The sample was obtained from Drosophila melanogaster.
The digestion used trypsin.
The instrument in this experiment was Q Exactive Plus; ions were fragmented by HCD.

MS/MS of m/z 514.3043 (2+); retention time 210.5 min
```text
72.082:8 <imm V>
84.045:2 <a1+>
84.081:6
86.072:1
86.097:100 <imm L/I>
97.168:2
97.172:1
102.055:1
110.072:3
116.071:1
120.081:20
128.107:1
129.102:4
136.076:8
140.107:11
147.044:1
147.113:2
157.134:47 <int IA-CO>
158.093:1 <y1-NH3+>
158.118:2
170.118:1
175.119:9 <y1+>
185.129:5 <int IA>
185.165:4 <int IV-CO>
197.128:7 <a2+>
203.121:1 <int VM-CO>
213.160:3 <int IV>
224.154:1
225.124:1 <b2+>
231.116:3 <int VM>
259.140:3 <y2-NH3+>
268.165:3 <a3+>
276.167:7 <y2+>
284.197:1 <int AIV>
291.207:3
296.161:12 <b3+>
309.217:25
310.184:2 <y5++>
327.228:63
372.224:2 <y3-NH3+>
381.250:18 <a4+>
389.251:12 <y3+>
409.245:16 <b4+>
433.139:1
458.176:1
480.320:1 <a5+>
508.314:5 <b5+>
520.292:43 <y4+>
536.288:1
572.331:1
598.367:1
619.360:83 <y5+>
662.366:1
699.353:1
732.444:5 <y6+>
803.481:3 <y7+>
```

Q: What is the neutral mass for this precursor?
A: In daltons, 1026.594, from (m/z − 1.00728) × 2.

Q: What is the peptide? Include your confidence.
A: [-17.0265]-QIAIVMLTR
Confidence in the match: very high

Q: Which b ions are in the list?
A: b2, b3, b4 and b5.

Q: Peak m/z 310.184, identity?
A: The identity of the m/z 310.184 peak is y5++: the last 5 residues (VMLTR), charge 2+.

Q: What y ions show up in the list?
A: y1, y2, y3, y4, y5, y6 and y7.

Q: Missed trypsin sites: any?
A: No, none.